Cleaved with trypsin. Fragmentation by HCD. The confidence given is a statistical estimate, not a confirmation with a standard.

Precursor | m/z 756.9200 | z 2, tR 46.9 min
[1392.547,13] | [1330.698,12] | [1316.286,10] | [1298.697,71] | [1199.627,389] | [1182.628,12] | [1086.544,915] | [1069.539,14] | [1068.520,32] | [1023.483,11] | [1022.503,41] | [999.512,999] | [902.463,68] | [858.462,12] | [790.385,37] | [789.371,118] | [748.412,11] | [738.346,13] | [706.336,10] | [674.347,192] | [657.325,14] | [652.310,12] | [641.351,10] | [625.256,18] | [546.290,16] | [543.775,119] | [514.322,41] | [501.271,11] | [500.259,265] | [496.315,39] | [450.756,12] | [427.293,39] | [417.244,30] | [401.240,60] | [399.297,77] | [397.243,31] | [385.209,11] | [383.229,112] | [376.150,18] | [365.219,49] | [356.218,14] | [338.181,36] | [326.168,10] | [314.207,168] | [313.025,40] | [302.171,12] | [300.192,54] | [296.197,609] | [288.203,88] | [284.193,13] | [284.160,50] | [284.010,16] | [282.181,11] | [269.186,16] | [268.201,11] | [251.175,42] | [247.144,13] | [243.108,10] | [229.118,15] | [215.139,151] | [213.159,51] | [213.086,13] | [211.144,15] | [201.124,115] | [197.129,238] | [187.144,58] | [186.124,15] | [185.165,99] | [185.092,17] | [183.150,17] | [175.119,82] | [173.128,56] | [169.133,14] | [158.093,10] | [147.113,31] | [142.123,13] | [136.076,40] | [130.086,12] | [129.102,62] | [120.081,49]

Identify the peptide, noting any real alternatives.
LTVISPLDQEEIR
Match confidence: almost certain, 99%

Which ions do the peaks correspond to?
158.093: y1-17 | 173.128: int(TV-28) | 175.119: y1 | 183.150: int(PL-28) | 185.092: int(SP) | 185.165: int(VI-28) | 187.144: a2 | 197.129: b2-18 | 201.124: int(TV) | 211.144: int(PL) | 213.159: int(VI) | 215.139: b2 | 229.118: int(LD) | 282.181: int(VIS-18) | 288.203: y2 | 296.197: b3-18 | 300.192: int(VIS) | 314.207: b3 | 397.243: int(VISP) | 399.297: a4 | 401.240: int(TVIS) | 417.244: y3 | 427.293: b4 | 496.315: b5-18 | 500.259: y8(2+) | 514.322: b5 | 543.775: y9(2+) | 546.290: y4 | 657.325: y5-17 | 674.347: y5 | 748.412: p-17(2+) | 789.371: y6 | 902.463: y7 | 999.512: y8 | 1086.544: y9 | 1199.627: y10 | 1298.697: y11

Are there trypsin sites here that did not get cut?
No, none.

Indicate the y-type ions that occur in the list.
y1, y2, y3, y4, y5, y6, y7, y8, y9, y10 and y11.

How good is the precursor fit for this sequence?
m/z (calc) = 756.9170; error = +3.9 ppm.

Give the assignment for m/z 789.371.
You are looking at y6 at m/z 789.371, which corresponds to the last 6 residues (DQEEIR), charge 1+.